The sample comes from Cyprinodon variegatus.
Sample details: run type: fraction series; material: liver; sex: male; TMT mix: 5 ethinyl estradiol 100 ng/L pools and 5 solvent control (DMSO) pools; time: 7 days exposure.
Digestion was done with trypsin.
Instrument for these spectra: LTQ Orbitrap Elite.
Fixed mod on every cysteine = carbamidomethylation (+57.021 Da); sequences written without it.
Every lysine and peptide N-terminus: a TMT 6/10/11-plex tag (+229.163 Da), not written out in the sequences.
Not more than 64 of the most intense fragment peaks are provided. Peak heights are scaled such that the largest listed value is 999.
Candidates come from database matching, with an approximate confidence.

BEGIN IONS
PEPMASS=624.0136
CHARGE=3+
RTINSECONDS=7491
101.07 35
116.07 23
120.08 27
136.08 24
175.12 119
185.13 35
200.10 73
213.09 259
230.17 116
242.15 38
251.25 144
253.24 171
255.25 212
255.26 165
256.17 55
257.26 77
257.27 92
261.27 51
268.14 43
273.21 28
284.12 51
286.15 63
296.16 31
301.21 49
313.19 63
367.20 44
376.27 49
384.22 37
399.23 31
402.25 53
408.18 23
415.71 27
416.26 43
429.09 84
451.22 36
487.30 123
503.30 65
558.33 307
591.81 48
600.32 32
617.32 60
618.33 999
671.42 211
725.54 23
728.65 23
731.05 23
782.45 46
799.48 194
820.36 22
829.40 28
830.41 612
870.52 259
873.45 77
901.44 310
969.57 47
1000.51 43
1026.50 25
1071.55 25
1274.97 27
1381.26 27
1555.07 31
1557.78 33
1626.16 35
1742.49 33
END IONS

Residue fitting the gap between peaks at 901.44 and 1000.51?
The interval measures 99.07 and matches valine (V), residue mass 99.07.

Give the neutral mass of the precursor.
1869.019 Da, calculated as (m/z − 1.00728) × 3.

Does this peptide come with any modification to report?
Negative.

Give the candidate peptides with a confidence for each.
1) ATTDPDAVAQLAALQR, 0.99

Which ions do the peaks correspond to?
101.07 [imm(Q)], 175.12 [y1], 185.13 [int. LA], 200.10 [int. AQ], 213.09 [int. DP], 230.17 [intact tag], 242.15 [int. QL], 256.17 [int. LAA], 273.21 [a1], 284.12 [int. PDA], 286.15 [y2-NH3], 301.21 [b1], 313.19 [int. AQL], 384.22 [int. AQLA], 399.23 [y3-NH3], 402.25 [b2], 416.26 [y3], 487.30 [y4], 503.30 [b3], 558.33 [y5], 600.32 [b4-H2O], 618.33 [b4], 671.42 [y6], 782.45 [y7-NH3], 799.48 [y7], 830.41 [b6], 870.52 [y8], 873.45 [a7], 901.44 [b7], 969.57 [y9], 1000.51 [b8], 1071.55 [b9]

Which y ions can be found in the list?
y1, y3, y4, y5, y6, y7, y8 and y9.

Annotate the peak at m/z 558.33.
m/z 558.33: y5, the last 5 residues (AALQR), charge 1+.

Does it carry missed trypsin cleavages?
No missed cleavages.